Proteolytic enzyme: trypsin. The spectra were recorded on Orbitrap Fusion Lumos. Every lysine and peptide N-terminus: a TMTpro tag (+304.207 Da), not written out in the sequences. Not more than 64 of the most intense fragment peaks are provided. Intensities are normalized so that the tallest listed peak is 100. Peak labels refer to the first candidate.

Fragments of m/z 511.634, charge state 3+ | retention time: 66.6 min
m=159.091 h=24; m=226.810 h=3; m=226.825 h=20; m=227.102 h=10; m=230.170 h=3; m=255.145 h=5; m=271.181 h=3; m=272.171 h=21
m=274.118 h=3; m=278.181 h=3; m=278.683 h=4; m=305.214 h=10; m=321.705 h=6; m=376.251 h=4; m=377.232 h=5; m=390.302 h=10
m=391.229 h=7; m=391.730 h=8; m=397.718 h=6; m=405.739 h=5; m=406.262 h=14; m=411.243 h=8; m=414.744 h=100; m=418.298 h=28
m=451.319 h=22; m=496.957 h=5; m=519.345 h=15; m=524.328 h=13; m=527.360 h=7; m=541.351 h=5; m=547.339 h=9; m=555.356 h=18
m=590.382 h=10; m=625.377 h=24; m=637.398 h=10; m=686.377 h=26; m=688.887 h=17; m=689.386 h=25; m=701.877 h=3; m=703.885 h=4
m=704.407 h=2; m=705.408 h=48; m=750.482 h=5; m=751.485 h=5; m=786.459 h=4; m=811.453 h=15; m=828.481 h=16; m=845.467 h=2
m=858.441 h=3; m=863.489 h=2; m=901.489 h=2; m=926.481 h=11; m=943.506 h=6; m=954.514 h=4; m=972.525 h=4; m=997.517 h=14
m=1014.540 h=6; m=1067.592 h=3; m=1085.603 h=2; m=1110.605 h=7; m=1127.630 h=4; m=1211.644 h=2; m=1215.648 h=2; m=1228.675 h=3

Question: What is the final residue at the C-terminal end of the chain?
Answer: Arginine, written R.

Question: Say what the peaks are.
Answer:
y2 +PR 272.171
y4 +LR 541.351
y4++ 271.181
y5++ +T 321.705
y6 +W 828.481
y6++ 414.744
y7 +D 943.506
y8 +A 1014.540
y9 +L 1127.630
b1 +T 406.262
b2 +L 519.345
b3 +A 590.382
b4 +D 705.408
y2-NH3 255.145
y3-NH3 411.243
y4-NH3 524.328
y5-NH3 625.377
y6-NH3 811.453
y6-H2O++ 405.739
y7-NH3 926.481
y8-NH3 997.517
y9-NH3 1110.605
immonium W 159.091
intact tag 305.214

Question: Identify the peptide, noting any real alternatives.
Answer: TLADWTLRPR
Probability: 99%

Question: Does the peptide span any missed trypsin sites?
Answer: It has none.